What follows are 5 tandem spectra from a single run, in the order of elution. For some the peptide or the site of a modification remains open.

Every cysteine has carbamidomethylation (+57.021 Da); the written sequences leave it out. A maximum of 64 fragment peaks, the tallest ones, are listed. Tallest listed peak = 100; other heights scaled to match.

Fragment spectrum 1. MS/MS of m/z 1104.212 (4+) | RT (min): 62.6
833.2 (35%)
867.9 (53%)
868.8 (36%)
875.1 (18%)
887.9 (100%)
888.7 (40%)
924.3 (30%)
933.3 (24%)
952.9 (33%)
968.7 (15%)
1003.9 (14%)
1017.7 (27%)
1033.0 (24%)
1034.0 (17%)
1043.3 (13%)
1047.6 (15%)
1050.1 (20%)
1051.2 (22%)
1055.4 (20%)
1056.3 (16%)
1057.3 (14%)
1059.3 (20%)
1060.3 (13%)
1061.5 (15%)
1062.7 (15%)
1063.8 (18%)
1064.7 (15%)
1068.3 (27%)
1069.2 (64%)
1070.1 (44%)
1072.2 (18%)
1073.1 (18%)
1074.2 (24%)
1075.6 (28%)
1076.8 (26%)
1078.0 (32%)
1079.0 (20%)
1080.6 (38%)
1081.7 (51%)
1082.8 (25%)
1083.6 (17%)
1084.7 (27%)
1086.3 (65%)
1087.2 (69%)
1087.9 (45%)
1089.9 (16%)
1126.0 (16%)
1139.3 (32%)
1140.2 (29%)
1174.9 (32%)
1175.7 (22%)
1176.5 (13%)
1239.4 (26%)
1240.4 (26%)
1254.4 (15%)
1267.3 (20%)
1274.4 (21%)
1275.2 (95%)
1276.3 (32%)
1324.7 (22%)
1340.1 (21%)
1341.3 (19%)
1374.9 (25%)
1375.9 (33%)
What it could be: {"YPDEKDGQVSDEAMVTVAEADEEGIPEEEEEYHDASDER as its M+1 isotope": 0.90}
Assigned peaks: {"1275.2": "y22 2+", "1174.9": "y20 2+", "1139.3": "y19 2+", "1017.7": "y27 3+ or y17 2+", "1239.4": "y21 2+", "933.3": "b8 or b17 2+", "1033.0": "b19 2+", "1324.7": "y23 2+", "1340.1": "b25 2+", "1126.0": "b21 2+", "968.7": "b18 2+"}

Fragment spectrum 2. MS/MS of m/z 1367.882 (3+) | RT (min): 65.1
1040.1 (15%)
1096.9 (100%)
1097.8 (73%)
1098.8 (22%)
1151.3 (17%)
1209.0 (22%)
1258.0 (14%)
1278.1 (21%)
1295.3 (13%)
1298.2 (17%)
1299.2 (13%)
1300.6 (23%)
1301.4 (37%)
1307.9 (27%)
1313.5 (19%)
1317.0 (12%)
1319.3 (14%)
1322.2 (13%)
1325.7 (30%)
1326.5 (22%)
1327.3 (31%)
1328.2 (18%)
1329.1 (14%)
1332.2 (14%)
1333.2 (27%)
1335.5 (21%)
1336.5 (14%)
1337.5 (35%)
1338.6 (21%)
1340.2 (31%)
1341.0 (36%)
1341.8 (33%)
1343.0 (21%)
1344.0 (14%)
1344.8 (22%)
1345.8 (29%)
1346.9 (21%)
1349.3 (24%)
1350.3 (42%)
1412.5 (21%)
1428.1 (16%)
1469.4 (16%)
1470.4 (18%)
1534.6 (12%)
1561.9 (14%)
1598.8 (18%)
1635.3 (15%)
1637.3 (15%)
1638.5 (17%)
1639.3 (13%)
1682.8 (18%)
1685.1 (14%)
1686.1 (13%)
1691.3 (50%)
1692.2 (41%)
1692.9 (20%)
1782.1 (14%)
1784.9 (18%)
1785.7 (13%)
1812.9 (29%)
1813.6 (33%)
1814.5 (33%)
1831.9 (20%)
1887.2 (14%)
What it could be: {"SLGAFGWGEEEDGDEKEEATYDEEEEEEEEDVYEK as its M+1 isotope": 0.90}
Assigned peaks: {"1337.5": "b24 2+", "1813.6": "y30 2+", "1325.7": "y21 2+", "1335.5": "b13", "1831.9": "b32 2+", "1784.9": "y29 2+", "1598.8": "y26 2+", "1151.3": "b21 2+ or y9-H2O", "1336.5": "b13 iso1", "1782.1": "b31 2+", "1534.6": "y25 2+"}

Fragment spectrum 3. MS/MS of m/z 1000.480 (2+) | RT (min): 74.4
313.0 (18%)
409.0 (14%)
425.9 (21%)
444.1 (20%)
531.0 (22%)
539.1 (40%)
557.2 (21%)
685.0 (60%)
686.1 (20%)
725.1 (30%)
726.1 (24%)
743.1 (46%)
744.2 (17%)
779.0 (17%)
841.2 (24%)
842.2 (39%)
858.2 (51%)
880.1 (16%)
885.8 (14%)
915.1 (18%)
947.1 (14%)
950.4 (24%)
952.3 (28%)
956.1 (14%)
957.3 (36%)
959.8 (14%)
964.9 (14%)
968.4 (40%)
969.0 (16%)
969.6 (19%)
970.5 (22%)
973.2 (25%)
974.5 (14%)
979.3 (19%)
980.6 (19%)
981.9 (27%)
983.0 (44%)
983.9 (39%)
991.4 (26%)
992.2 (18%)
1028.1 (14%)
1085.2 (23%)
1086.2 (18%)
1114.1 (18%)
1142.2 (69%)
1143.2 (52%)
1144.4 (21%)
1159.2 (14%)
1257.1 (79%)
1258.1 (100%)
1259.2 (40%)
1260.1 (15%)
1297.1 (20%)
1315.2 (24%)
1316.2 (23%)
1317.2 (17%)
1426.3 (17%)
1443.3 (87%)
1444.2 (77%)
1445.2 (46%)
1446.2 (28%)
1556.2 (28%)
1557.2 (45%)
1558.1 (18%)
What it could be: {"TQTIIWN(deam)GPM(ox)GVFEFDK": 0.98}
Assigned peaks: {"1443.3": "y12", "1257.1": "y11", "1444.2": "y12 iso1", "1142.2": "y10", "685.0": "y5", "1143.2": "y10 iso1", "858.2": "b7", "743.1": "b6", "539.1": "b5-H2O", "725.1": "b6-H2O", "1556.2": "y13", "991.4": "p-H2O 2+", "1315.2": "b12", "841.2": "y7 or b7-NH3", "1316.2": "b12 iso1", "1085.2": "y9", "425.9": "b4-H2O", "557.2": "b5", "444.1": "b4", "686.1": "y5 iso1", "313.0": "b3-H2O", "915.1": "b8", "1086.2": "y9 iso1", "744.2": "b6 iso1", "1426.3": "y12-NH3", "885.8": "y15 2+", "1159.2": "b10", "409.0": "y3"}

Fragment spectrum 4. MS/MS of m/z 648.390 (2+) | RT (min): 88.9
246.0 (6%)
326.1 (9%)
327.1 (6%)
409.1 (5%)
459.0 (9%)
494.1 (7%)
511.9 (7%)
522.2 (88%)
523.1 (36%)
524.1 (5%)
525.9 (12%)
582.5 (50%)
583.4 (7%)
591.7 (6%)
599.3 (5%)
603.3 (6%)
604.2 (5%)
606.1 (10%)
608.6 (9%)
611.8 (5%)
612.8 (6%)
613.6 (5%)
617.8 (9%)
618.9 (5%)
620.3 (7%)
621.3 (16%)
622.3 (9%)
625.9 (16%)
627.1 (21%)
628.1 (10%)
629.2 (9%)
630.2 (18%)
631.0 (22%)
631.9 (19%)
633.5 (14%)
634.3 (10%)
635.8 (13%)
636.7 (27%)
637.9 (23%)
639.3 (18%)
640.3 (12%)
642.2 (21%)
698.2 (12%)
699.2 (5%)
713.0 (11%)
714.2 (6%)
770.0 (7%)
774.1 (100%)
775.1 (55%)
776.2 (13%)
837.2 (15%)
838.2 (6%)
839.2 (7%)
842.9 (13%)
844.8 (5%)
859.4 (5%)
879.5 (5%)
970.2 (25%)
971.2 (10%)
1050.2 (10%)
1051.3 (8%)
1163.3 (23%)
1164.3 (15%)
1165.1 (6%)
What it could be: {"IVLPVPAFNVIN": 0.50, "LVLPVPAFNVIN": 0.50}
The I/L forms fit the peaks equally well.
Assigned peaks, taking the likeliest candidate: {"774.1": "y7", "522.2": "b5", "775.1": "y7 iso1", "523.1": "b5 iso1", "970.2": "y9", "1163.3": "b11", "639.3": "p-H2O 2+", "1164.3": "b11 iso1", "837.2": "b8", "971.2": "y9 iso1", "1050.2": "b10", "606.1": "y5", "326.1": "b3", "459.0": "y4", "1051.3": "b10 iso1", "494.1": "a5", "838.2": "b8 iso1", "246.0": "y2"}

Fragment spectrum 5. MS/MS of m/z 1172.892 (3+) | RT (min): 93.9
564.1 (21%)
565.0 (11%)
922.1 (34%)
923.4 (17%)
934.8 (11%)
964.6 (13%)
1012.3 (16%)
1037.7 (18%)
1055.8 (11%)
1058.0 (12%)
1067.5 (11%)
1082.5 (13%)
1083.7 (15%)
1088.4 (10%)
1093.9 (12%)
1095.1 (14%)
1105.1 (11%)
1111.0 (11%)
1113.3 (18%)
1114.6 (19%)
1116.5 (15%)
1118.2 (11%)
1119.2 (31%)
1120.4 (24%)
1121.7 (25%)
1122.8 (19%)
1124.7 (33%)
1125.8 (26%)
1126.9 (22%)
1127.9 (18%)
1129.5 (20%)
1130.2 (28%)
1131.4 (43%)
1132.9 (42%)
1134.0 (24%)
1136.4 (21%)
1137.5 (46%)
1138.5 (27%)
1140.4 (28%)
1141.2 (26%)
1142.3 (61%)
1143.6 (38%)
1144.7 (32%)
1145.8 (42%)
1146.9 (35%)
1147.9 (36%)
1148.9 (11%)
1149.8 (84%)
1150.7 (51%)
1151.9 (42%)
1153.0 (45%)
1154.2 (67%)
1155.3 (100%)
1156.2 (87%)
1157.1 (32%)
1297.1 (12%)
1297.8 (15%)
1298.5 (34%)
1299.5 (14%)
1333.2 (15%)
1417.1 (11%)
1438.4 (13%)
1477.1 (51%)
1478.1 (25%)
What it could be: {"LVLVDTPLAPYFSECITSEDLDDMNIEIM(ox)R as its M+1 isotope": 0.20, "LVLVDTPLAPYFSECLTSEDLDDMN(deam)IEIM(ox)R": 0.10, "LVLVDTPLAPYFSECLTSEDLDDMNIEIM(ox)R as its M+1 isotope": 0.10, "something else": 0.60}
Assigned peaks, taking the likeliest candidate: {"1477.1": "b26 2+", "564.1": "y4", "1333.2": "y22 2+", "1297.8": "y21 2+ or b23 2+", "1438.4": "y24 2+", "1093.9": "y18 2+"}

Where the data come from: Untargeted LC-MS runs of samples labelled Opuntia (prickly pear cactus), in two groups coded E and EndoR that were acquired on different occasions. Protein digestion was performed with trypsin. Fragmentation type: CID. Fragment m/z values are accurate only to about 0.5.